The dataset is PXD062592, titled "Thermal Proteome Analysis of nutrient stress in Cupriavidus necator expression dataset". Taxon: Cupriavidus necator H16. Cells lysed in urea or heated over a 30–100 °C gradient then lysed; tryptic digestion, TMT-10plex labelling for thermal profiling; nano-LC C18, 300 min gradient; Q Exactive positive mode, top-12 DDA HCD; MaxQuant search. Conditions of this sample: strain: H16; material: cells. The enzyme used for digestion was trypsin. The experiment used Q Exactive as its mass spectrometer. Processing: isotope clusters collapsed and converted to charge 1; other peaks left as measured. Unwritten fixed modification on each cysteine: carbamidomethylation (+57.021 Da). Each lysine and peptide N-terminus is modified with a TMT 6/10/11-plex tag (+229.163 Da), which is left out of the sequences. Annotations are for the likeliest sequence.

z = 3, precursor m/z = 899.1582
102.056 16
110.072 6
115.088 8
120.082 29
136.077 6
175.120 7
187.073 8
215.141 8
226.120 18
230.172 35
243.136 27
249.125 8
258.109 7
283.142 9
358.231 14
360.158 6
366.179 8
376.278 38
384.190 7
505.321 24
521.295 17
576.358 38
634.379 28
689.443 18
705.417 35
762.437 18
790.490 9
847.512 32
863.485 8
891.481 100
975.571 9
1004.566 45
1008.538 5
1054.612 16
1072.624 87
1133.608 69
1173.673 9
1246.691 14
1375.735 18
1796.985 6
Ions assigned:
- y1 +K, 376.28
- y2 +E, 505.32
- y3 +A, 576.36
- y4 +L, 689.44
- y5 +T, 790.49
- y6 +G, 847.51
- y7 +Q, 975.57
- y8 +P, 1072.62
- y9 +T, 1173.67
- b1 +Q, 358.23
- b2 +Y, 521.30
- b3 +L, 634.38
- b4 +A, 705.42
- b5 +G, 762.44
- b6 +E, 891.48
- b7 +L, 1004.57
- b8 +E, 1133.61
- b9 +L, 1246.69
- b10 +E, 1375.74
- y8-H2O, 1054.61
- a6, 863.49
- internal GE, 187.07
- internal TL, 215.14
- internal PQ, 226.12
- internal EL, 243.14
- internal FT, 249.13
- internal AGE, 258.11
- internal PQG, 283.14
- internal TPQG, 384.19
- imm E, 102.06
- imm F, 120.08
- imm Y, 136.08
- tag ion, 230.17
Peptide candidates:
  QYLAGELELEFTPQGTLAEK 0.99
Chemical formula: C117[13C]8H197N25[15N]2O38
Calculated monoisotopic mass: 2694.4522 Da
Precursor mass error: +0.2 ppm
Bond coverage: 19 of 19
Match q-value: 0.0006
Taxon: Cupriavidus necator
Order not fixed by the main ion series: none